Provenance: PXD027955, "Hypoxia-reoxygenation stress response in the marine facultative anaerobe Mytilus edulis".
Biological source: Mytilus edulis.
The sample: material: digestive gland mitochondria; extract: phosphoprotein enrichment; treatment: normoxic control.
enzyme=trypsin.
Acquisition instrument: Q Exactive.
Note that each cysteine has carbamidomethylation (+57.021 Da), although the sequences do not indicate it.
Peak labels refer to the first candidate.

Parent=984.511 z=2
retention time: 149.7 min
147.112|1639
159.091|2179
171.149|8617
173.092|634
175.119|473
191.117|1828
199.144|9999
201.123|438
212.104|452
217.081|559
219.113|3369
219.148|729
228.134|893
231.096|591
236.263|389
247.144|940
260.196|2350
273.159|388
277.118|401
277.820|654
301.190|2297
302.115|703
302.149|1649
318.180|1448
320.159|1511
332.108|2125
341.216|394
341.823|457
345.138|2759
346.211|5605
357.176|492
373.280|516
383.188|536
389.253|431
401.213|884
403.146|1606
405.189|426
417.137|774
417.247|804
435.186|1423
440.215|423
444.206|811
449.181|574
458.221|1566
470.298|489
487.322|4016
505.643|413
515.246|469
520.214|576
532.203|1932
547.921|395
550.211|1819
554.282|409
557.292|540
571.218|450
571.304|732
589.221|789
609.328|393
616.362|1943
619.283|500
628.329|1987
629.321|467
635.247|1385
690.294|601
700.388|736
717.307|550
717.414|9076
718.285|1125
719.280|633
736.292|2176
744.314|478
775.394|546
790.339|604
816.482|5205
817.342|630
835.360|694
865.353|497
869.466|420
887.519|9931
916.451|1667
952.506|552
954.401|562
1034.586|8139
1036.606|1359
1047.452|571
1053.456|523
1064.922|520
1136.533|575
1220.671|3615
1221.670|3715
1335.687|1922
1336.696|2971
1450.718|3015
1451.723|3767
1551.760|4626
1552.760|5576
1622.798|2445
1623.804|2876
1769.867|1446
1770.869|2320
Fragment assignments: y1 (147.112); y2 (260.196); y3 (373.280); y4 (487.322); y5 (616.362); y6 (717.414); y7 (816.482); y8 (887.519); y9 (1034.586); y10 (1220.671); y11 (1335.687); y12 (1450.718); y13 (1551.760); y14 (1622.798); y15 (1769.867); b2 (199.144); b3 (346.211); b4 (417.247); y4-17 (470.298); y6-17 (700.388); a2 (171.149); a4 (389.253); AT internal (173.092); FA-28 internal (191.117); VT internal (201.123); TD internal (217.081); FA internal (219.113); VF-28 internal (219.148); NL internal (228.134); TE internal (231.096); VF internal (247.144); DW internal (302.115); FAT-18 internal (302.149); VFA internal (318.180); FAT internal (320.159); TDD internal (332.108); NLL internal (341.216); TEN internal (345.138); ENL internal (357.176); ATDD internal (403.146); WFA internal (405.189); DDW internal (417.137); FATD internal (435.186); VTEN internal (444.206); DWF internal (449.181); TENL internal (458.221); DWFA internal (520.214); imm(W) (159.091); y10 13C (1221.670); y11 13C (1336.696); y12 13C (1451.723); y13 13C (1552.760); y14 13C (1623.804); y15 13C (1770.869)
Sequence: VVFATDDWFAVTENLLK
Match confidence: 99%
Modifications: none
Molecular formula: C93H138N20O27
Calculated monoisotopic mass: 1967.0040 Da
Cleavages seen: 15 of 16
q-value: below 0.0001
Stretches of unproven order: none